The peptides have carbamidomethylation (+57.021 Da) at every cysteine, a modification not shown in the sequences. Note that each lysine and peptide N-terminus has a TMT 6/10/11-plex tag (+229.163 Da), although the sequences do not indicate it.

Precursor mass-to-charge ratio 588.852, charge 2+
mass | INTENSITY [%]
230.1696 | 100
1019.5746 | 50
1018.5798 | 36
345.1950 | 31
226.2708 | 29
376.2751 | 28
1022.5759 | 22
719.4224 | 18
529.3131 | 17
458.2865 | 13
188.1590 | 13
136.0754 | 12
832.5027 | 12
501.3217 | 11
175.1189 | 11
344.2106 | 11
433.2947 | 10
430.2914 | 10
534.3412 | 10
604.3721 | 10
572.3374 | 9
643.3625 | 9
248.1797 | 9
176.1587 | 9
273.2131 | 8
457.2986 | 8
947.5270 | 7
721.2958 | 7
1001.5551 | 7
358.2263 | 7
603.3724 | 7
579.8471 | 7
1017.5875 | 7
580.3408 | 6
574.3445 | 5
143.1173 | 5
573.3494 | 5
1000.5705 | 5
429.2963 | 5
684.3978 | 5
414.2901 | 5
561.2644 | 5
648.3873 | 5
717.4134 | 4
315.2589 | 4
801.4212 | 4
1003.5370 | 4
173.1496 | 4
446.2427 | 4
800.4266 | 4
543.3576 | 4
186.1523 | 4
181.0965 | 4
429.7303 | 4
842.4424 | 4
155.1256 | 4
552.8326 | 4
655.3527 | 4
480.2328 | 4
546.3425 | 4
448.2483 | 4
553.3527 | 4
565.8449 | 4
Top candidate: DLANTGK - 99%
Elemental formula: C45[13C]8H91N11[15N]2O16
Calculated monoisotopic mass: 1175.6916 Da
Matched intensity: 42%
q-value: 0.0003
Species: Homo sapiens
Residues the ladder does not order: none
Marked peaks: tag ion 230.1696, b1 345.1950, y1 376.2751, a2 430.2914, y2 433.2947, b2 458.2865, a3 501.3217, b3 529.3131, y3 534.3412, precursor-H2O++ 579.8471, precursor-NH3++ 580.3408, b4 643.3625, y4 648.3873, y5 719.4224, b6 801.4212, y6 832.5027

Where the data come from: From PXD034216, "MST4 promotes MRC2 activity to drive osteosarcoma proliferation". Sample: Homo sapiens. Proteins were proteolysed with trypsin. Instrument = Orbitrap Fusion; fragmentation = HCD.